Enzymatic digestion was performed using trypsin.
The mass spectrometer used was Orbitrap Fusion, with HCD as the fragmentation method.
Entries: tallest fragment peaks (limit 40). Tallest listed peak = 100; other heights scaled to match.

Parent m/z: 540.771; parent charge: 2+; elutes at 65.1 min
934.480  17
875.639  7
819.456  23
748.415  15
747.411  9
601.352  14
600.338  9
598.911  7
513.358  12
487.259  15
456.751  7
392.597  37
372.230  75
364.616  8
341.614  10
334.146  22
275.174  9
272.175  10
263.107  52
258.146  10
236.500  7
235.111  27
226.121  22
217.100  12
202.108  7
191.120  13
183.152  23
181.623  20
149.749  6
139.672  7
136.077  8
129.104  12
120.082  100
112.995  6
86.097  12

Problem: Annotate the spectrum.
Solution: y2 at 275.174; y3 at 372.230; y4 at 487.259; y5 at 600.338; y6 at 747.411; b2 at 263.107; b3 at 334.146; y1-H2O at 129.104; y2-NH3 at 258.146; a2 at 235.111; int PQ at 226.121; imm(L/I) at 86.097; imm(F) at 120.082

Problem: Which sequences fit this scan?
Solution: FDAFIDPQK
Confidence: 0.99